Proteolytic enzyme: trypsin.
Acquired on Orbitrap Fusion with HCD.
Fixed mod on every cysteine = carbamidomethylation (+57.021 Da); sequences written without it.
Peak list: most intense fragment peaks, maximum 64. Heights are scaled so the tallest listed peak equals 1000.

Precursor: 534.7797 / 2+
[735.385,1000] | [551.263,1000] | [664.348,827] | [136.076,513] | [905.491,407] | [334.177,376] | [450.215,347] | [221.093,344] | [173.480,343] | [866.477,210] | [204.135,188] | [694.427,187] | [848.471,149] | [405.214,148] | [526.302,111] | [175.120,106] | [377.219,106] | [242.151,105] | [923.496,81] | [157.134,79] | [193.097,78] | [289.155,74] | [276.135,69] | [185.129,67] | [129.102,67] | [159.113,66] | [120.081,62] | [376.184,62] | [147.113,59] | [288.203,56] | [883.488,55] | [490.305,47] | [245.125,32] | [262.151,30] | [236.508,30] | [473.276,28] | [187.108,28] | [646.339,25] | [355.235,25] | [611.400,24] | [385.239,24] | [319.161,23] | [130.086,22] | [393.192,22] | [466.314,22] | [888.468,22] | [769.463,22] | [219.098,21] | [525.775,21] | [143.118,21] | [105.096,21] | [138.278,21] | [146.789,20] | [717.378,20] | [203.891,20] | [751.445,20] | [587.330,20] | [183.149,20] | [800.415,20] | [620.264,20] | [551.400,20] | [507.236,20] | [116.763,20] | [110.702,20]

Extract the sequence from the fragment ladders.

At charge 2+, a precursor m/z of 534.7797 gives a neutral mass of 1067.545 Da.

Reading from the C-terminal end, the y series starts at water plus a proton (19.018):
y1 175.120: +156.102 = R
y2 262.151: +87.031 = S
y3 393.192: +131.041 = M
y4 450.215: +57.023 = G
y5 551.263: +101.048 = T
y6 664.348: +113.085 = L/I
y7 735.385: +71.037 = A
y8 848.471: +113.086 = L/I
y9 905.491: +57.020 = G
Step from the final y ion to the whole peptide (MH+): 163.06 = Y

From the N-terminus, the b series, with one proton (1.007) as its origin:
b2 221.093: +220.086 = a gap, perhaps G + Y
b3 334.177: +113.084 = L/I
b4 405.214: +71.037 = A

With a calculated mass of 1067.543 Da, YGLAITGMSR is the matched peptide. Note that the steps do not separate L from I.

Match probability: 99%
Ions assigned:
| m/z | ion |
|---|---|
| 136.076 | immonium Y |
| 157.134 | internal LA-CO |
| 175.120 | y1 |
| 185.129 | internal LA |
| 193.097 | a2 |
| 221.093 | b2 |
| 242.151 | internal GLA |
| 245.125 | y2-NH3 |
| 262.151 | y2 |
| 276.135 | y5 2+ |
| 334.177 | b3 |
| 355.235 | internal GLAI |
| 377.219 | a4 |
| 393.192 | y3 |
| 405.214 | b4 |
| 450.215 | y4 |
| 525.775 | precursor-H2O 2+ |
| 551.263 | y5 |
| 646.339 | y6-H2O |
| 664.348 | y6 |
| 717.378 | y7-H2O |
| 735.385 | y7 |
| 848.471 | y8 |
| 888.468 | y9-NH3 |
| 905.491 | y9 |